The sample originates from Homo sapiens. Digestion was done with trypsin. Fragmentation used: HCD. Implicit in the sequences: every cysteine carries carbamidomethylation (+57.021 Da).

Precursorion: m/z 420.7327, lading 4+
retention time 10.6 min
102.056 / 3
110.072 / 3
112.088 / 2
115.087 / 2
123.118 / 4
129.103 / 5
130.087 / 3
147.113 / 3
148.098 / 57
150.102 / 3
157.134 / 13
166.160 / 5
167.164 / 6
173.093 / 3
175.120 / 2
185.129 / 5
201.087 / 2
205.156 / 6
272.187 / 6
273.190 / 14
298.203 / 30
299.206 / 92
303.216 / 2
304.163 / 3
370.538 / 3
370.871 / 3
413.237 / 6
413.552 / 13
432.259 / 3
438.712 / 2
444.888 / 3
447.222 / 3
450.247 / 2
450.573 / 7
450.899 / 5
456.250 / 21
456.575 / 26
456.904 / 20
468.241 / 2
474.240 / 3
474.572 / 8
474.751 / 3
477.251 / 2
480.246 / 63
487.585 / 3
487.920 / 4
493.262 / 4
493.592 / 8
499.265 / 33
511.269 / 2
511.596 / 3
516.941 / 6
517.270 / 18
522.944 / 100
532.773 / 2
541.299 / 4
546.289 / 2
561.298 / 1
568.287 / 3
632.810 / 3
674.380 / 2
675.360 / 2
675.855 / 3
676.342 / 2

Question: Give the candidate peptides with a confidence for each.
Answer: LAEERHNRLEERK (confidence 0.99)

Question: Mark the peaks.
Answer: y(12)^3 522.944 | y(11)^3 499.265 | y(10)^3 456.250 | a(2) 157.134 | y(9)^3 413.237 | y(1)-H2O 129.103 | b(2) 185.129 | y(8)^2 541.299 | y(1) 147.113 | y(1)-NH3 130.087 | imm(H) 110.072 | y(10)-NH3^2 13C 675.855 | y(3) 432.259 | imm(E) 102.056 | y(10)-NH3^2 675.360 | y(5) 674.380 | y(2) 303.216 | imm(R-NH3) 112.088 | y(4) 561.298

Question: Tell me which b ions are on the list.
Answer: b2.